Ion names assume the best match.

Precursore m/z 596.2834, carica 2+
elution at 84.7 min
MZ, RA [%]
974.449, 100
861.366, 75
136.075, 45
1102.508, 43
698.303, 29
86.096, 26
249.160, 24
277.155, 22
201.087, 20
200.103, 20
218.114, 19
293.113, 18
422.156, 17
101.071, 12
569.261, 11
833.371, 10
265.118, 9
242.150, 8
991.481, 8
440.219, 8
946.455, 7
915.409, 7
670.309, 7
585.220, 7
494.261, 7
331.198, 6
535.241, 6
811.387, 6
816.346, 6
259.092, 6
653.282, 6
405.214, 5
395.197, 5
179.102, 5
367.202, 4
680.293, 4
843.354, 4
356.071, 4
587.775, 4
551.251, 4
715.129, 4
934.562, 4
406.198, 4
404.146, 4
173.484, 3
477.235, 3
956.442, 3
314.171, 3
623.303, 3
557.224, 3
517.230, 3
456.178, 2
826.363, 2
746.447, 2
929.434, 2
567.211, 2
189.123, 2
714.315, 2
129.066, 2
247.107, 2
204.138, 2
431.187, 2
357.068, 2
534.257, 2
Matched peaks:
immonium L/I 86.096
immonium Q 101.071
immonium Y 136.075
y2-H2O 200.103
y2-NH3 201.087
y2 218.114
internal LQ 242.150
a2 249.160
internal EE 259.092
internal YE-CO 265.118
b2 277.155
internal YE 293.113
y3-NH3 314.171
y3 331.198
internal YEE-H2O 404.146
internal YLQ 405.214
internal LYE 406.198
internal YEE 422.156
b3 440.219
y4-NH3 477.235
y4 494.261
internal EYLQ 534.257
internal LYEE 535.241
b4-H2O 551.251
b4 569.261
internal YEEY 585.220
p-NH3²⁺ 587.775
y5 623.303
a5 670.309
b5-H2O 680.293
b5 698.303
a6 833.371
b6-H2O 843.354
b6 861.366
y7 915.409
a7 946.455
b7-H2O 956.442
b7 974.449
b8 1102.508
Peptide: YLYEEYLQA (confidence 0.99)
Precursor error: +2.3 ppm; Bonds covered: 7 of 8; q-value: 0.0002; Taxon: Homo sapiens; Observed mass: 1190.552 Da

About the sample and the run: Species: Homo sapiens. Digestion enzyme: none used. Run on Orbitrap Fusion.